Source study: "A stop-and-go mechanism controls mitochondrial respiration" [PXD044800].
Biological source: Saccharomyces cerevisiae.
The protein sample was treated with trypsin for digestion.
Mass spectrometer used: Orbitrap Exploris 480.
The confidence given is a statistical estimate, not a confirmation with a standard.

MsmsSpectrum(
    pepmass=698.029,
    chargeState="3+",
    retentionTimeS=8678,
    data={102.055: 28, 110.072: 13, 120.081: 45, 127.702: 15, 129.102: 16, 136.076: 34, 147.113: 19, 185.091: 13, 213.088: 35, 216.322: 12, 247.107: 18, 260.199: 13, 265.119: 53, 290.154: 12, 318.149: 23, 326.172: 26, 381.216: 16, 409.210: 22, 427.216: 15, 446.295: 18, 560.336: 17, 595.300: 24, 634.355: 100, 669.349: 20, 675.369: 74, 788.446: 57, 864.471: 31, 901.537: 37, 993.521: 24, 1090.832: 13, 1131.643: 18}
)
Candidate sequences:
1. EYPDLTLETELIDNSVLK - highly likely
Elemental formula: C93H150N20O34
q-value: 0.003
Source protein: Isocitrate dehydrogenase [NAD] subunit 2, mitochondrial (IDH2, P28241)
Stretches of unproven order: E1-E8, T9-E10, S15-V16
Peak labels:
| m/z | ion |
|---|---|
| 102.06 | a1 |
| 129.10 | y1-H2O |
| 136.08 | immonium Y |
| 147.11 | y1 |
| 185.09 | internal PD-CO |
| 213.09 | internal PD |
| 260.20 | y2 |
| 265.12 | a2 |
| 326.17 | internal PDL |
| 427.22 | internal PDLT |
| 446.30 | y4 |
| 560.34 | y5 |
| 669.35 | internal PDLTLE |
| 675.37 | y6 |
| 788.45 | y7 |
| 901.54 | y8 |
| 1131.64 | y10 |